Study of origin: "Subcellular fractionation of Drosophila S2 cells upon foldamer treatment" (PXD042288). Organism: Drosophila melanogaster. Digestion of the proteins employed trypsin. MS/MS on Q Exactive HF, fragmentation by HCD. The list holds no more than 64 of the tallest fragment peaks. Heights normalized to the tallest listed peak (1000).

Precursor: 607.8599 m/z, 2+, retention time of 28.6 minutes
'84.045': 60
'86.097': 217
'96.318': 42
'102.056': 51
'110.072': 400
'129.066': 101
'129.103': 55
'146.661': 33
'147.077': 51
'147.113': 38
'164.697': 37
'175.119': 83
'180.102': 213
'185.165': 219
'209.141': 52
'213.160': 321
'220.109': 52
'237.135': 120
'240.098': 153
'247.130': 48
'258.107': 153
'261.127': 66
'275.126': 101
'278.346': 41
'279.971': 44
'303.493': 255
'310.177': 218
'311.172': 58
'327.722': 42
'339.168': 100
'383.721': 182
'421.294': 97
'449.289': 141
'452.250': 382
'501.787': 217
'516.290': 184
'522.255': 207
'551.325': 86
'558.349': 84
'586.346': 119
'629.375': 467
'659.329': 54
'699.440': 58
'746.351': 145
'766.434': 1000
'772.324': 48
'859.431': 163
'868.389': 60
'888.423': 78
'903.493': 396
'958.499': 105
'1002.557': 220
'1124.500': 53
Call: LVVHHIQVNR 99%
Chemical formula: C54H91N19O13; Theoretical neutral mass: 1213.7044 Da; Intensity explained: 64%; Bond coverage: 6 of 9; From protein: Large ribosomal subunit protein uL22 (RpL17, Q9W3W8); Species: Drosophila melanogaster; Residues the ladder does not order: L1-V2, Q7-N9
Matched peaks:
84.045: imm Q-NH3
86.097: imm L/I
110.072: imm H
175.119: y1
185.165: a2
209.141: internal VH-CO
213.160: b2
237.135: internal VH
247.130: internal HH-CO
275.126: internal HH
383.721: y6++
421.294: a4
449.289: b4
452.250: y7++
501.787: y8++
516.290: y4
558.349: a5
586.346: b5
629.375: y5
766.434: y6
903.493: y7
1002.557: y8